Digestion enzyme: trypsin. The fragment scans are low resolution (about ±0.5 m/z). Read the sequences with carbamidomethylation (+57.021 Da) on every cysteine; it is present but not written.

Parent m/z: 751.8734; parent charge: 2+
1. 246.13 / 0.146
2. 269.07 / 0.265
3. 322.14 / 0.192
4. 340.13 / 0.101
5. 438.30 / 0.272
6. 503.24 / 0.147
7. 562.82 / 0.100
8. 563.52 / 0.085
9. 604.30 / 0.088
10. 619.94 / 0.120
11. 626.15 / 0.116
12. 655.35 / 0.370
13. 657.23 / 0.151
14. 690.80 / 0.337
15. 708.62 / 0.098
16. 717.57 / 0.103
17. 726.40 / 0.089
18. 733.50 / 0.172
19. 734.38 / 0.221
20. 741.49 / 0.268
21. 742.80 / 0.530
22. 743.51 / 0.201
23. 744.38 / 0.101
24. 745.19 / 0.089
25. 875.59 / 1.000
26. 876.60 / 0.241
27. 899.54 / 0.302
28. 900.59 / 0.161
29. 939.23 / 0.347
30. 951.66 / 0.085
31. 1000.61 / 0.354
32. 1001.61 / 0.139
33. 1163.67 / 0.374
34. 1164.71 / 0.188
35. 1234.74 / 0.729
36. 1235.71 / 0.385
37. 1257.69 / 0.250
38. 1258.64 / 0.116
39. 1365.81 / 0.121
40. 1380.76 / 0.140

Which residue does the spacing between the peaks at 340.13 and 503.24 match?
The observed gap, 163.11, agrees with the residue mass of tyrosine (Y), 163.06.

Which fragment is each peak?
  246.13 y2
  741.49 y7
  899.54 y9
  1000.61 y10
  1163.67 y11
  1234.74 y12
  1365.81 y13
  269.07 b2
  340.13 b3
  503.24 b4
  604.30 b5
  1257.69 b12
  322.14 b3-H2O
  734.38 a7
  742.80 precursor-H2O++
  900.59 y9 isotope
  1001.61 y10 isotope
  1164.71 y11 isotope
  1235.71 y12 isotope
  1258.64 b12 isotope

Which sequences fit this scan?
HMAYTGTPILGDAR (very strong, 99%)

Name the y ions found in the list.
y2, y7, y9, y10, y11, y12 and y13.

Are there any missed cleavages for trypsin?
No, none.